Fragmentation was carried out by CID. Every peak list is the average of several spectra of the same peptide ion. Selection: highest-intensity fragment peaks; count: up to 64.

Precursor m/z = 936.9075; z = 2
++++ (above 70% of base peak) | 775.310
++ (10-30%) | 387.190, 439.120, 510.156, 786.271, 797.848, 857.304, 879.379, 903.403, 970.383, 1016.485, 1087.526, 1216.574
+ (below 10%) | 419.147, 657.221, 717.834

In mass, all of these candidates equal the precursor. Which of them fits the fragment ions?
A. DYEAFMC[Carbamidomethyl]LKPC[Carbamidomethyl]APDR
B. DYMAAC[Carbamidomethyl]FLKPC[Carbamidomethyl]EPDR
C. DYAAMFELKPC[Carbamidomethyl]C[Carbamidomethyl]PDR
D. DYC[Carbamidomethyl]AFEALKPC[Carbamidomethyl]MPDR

DYC[Carbamidomethyl]AFEALKPC[Carbamidomethyl]MPDR, listed as D.

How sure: 99%
Explained peaks: 387.190 = y3 +PDR, 775.310 = y6 +PC[Carbamidomethyl]M, 903.403 = y7 +K, 1016.485 = y8 +L, 1087.526 = y9 +A, 1216.574 = y10 +E, 717.834 = y12++ +AF, 797.848 = y13++ +C[Carbamidomethyl], 879.379 = y14++ +Y, 439.120 = b3 +DYC[Carbamidomethyl], 510.156 = b4 +A, 657.221 = b5 +F, 786.271 = b6 +E, 857.304 = b7 +A, 970.383 = b8 +L